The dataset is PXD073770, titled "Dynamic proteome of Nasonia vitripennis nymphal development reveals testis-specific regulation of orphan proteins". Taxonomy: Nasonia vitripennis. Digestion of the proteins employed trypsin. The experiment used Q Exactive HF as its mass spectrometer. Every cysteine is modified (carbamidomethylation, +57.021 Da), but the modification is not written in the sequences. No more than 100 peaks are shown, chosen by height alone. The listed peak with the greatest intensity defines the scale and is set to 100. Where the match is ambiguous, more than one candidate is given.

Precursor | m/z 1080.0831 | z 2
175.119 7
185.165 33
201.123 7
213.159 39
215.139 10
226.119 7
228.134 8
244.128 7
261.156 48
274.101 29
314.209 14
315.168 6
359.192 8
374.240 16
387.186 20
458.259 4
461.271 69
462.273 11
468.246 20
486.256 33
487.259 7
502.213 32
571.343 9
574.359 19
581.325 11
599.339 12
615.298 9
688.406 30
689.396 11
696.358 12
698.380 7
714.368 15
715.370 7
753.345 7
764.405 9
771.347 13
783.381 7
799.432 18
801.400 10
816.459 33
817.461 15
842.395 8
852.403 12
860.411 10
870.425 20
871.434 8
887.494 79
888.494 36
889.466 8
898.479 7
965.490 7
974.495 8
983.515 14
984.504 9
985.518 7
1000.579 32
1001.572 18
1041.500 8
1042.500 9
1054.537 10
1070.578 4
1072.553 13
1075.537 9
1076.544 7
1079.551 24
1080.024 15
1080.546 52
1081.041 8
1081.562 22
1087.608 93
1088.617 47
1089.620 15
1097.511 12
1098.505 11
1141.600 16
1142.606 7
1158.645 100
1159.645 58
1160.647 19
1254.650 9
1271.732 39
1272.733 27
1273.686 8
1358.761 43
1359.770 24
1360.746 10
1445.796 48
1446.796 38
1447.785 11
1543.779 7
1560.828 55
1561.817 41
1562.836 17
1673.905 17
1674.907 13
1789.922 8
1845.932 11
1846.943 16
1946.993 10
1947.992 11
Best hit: VLTGDLDSSLASLAQNLSINK, high, 99%
Elemental formula: C92H159N25O34; Calculated monoisotopic mass: 2158.1481 Da; Explained intensity: 72%; Bonds covered: 16 of 20; Order not fixed by the main ion series: V1-L2, G4-D5, Q15-N16, N20-K21
Fragment assignments:
a2 185.165
internal SL 201.123
b2 213.159
internal LT 215.139
internal NL 228.134
y2-NH3 244.128
y2 261.156
internal TGD 274.101
b3 314.209
internal NLS 315.168
internal SSLA 359.192
y3 374.240
internal LTGD 387.186
a5 458.259
y4 461.271
y4 13C 462.273
b5-H2O 468.246
b5 486.256
b5 13C 487.259
a6 571.343
y5 574.359
b6-H2O 581.325
b6 599.339
b7-H2O 696.358
b7 714.368
b7 13C 715.370
b8-H2O 783.381
y7-NH3 799.432
b8 801.400
y7 816.459
y7 13C 817.461
b9-H2O 870.425
b9-H2O 13C 871.434
y8 887.494
y8 13C 888.494
y19-NH3(2+) 965.490
y9 1000.579
b11-H2O 1054.537
y10-NH3 1070.578
b11 1072.553
y10 1087.608
y10 13C 1088.617
y10 13C2 1089.620
y11 1158.645
y11 13C 1159.645
y11 13C2 1160.647
b13-H2O 1254.650
y12 1271.732
y12 13C 1272.733
y13 1358.761
y13 13C 1359.770
y14 1445.796
y14 13C 1446.796
y15 1560.828
y16 1673.905
y16 13C 1674.907
y19 1946.993
y19 13C 1947.992